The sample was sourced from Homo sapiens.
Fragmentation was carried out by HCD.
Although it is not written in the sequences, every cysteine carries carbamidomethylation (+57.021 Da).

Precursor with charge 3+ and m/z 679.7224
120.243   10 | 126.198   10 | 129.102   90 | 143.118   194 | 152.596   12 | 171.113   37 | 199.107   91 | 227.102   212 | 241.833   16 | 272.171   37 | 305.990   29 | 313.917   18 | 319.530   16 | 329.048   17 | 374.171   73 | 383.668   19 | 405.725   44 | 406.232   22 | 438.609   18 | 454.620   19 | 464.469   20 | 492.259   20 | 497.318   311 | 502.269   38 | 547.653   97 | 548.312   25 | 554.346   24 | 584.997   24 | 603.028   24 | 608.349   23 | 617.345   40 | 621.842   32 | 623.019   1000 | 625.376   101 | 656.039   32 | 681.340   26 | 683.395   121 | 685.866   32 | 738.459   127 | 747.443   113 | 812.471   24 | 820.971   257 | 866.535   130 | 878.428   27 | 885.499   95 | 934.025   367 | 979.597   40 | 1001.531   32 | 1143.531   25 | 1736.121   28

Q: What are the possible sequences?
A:
* AVPEFKEEKLQLQPKPR, 99%

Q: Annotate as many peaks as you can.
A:
143.12  a2
171.11  b2
199.11  internal PE-CO
227.10  internal PE
272.17  y2
374.17  internal PEF
497.32  y4
502.27  internal PEFK
554.35  y9²⁺
608.35  y5-NH3
623.02  y15³⁺
625.38  y5
656.04  y16³⁺
683.40  y11²⁺
738.46  y6
747.44  y12²⁺
812.47  y13-NH3²⁺
820.97  y13²⁺
885.50  y14²⁺
934.03  y15²⁺
979.60  y8